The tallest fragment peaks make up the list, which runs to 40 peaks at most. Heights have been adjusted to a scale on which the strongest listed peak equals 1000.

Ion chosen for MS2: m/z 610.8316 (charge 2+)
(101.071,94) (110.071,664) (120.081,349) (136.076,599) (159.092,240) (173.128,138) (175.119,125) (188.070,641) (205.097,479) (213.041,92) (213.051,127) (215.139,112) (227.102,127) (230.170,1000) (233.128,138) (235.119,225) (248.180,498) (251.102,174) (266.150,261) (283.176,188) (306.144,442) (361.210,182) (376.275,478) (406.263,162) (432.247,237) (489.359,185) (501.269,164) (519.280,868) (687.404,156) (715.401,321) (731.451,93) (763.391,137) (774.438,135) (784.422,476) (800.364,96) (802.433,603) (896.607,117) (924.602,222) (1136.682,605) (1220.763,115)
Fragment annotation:
205.10 y1
306.14 y2
361.21 b1
432.25 b2
519.28 b3
715.40 b5
802.43 b6
501.27 b3-H2O
784.42 b6-H2O
687.40 a5
774.44 a6
159.09 W immonium
230.17 tag ion
Match: [TMT6plex]-MASPVSITW - 99%
Chemical formula: C53[13C]4H90N11[15N]O15S
Explained intensity: 44%
Backbone bonds with an ion: 7 of 8
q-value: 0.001
Source protein: Kallikrein-11 (KLK11, Q9UBX7)
Position in protein: 148-156
Stretches of unproven order: P4-V5

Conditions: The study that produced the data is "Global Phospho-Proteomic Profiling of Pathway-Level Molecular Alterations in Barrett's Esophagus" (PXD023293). Taxonomy: Homo sapiens. Recorded for this sample: material: esophageal biopsy; multiplexed: Barrett's esophagus, paired adjacent normal and non-Barrett's control biopsies. The protein sample was treated with trypsin for digestion. Data acquired on Q Exactive HF-X. Note that fragments of known charge are reported as if singly charged.